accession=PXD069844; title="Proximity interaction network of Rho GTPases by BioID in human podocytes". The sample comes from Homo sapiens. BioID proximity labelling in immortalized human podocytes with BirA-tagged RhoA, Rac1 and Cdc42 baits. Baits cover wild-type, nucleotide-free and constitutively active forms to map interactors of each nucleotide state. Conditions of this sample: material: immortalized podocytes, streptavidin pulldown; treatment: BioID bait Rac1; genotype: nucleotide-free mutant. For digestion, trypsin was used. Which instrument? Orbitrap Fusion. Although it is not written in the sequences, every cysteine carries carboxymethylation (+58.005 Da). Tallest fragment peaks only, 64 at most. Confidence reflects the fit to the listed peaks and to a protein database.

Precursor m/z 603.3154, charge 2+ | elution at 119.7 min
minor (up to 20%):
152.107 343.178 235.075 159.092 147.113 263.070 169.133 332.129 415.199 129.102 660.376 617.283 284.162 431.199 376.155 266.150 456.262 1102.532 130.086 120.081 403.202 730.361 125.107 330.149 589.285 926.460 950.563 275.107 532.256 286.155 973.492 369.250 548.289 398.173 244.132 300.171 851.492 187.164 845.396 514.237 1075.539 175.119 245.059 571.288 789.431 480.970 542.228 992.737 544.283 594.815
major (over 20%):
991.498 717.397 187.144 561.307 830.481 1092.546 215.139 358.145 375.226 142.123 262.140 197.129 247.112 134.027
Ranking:
  LTCLGVWLDK | 0.99
Mods: only the fixed ones
Monoisotopic mass: 1204.6162 Da
Error: +0.0 ppm
Intensity explained: 78%
Bond coverage: 9 of 9
Protein match: p21-activated protein kinase-interacting protein 1 (PAK1IP1, Q9NWT1)
Assigned peaks:
991.498	y8
717.397	y6
187.144	a2
561.307	y4
830.481	y7
1092.546	y9
215.139	b2
358.145	b3-H2O
375.226	y3
262.140	y2
197.129	b2-H2O
247.112	int. CL-CO
343.178	int. GVW
235.075	int. TC-CO
159.092	immonium W
147.113	y1
263.070	int. TC
332.129	int. CLG
415.199	int. WLD
129.102	y1-H2O
660.376	y5
431.199	int. CLGV
376.155	b3
456.262	int. LGVW
130.086	y1-NH3
275.107	int. CL
286.155	int. VW
973.492	y8-H2O
244.132	y2-H2O
300.171	int. WL
245.059	int. TC-H2O
544.283	y4-NH3